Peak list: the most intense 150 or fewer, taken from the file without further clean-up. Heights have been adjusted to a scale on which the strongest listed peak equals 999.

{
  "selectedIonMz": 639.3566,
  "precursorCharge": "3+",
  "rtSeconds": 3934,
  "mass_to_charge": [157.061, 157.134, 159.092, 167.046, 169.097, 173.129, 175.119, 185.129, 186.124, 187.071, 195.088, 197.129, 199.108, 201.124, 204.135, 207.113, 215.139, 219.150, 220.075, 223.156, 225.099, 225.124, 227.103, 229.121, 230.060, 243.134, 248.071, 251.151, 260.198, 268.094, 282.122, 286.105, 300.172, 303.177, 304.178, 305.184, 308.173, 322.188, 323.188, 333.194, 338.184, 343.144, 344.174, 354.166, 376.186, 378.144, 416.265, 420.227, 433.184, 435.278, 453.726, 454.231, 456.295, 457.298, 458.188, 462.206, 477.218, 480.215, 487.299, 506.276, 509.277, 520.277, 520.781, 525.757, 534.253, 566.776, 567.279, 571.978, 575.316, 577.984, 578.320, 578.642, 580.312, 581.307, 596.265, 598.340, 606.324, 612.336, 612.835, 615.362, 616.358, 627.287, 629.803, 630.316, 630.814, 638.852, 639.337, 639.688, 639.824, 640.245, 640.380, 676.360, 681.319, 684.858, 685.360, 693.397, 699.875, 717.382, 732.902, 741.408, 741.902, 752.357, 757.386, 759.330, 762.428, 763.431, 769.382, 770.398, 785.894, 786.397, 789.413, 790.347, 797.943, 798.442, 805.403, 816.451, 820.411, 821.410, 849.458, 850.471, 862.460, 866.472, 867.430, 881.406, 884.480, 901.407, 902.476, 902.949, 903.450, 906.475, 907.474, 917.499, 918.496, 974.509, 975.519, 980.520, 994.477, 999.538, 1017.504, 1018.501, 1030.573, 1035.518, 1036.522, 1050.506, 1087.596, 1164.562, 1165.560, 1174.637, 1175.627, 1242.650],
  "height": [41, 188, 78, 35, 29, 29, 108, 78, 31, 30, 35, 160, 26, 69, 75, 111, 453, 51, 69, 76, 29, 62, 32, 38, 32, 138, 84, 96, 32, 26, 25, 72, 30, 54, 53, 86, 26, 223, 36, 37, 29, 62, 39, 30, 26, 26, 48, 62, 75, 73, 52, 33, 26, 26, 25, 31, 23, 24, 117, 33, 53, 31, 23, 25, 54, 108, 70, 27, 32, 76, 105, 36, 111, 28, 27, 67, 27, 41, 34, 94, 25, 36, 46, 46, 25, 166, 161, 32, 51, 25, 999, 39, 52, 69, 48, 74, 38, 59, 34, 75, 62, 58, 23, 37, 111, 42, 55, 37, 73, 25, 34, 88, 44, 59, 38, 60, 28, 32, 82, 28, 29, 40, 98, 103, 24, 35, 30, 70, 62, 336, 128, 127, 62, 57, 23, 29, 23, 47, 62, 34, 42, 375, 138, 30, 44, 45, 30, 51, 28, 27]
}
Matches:
1) AIHLIGHSLGSHIAGFTGK, probability 99%
PTMs: none
Molecular formula: C87H138N26O23
Precursor mass error: +2.7 ppm
Explained intensity: 20%
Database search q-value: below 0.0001
Precursor neutral mass: 1915.048 Da
Peak assignments: 157.13 a2, 185.13 b2, 186.12 y2-H2O, 204.14 y2, 282.12 int(GHS), 305.18 y3, 308.17 int(IGH), 322.19 b3, 338.18 int(HSL), 435.28 b4, 509.28 y5, 577.98 y17+++, 578.32 y17+++ 13C, 580.31 y6, 612.34 b12++, 612.84 b12++ 13C, 684.86 y14++, 685.36 y14++ 13C, 693.40 y7, 732.90 b15++, 741.41 y15++, 797.94 y16++, 798.44 y16++ 13C, 866.47 y17++, 917.50 y9, 918.50 y9 13C, 974.51 y10, 975.52 y10 13C, 1087.60 y11, 1174.64 y12

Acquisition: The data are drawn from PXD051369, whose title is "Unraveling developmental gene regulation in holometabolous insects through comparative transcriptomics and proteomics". The sample analysed here came from Bombyx mori. The sample: material: whole animal; time: pupa, day 3 post-pupation; stage: pupa. Protease used: trypsin. Instrument: Orbitrap Exploris 480, HCD.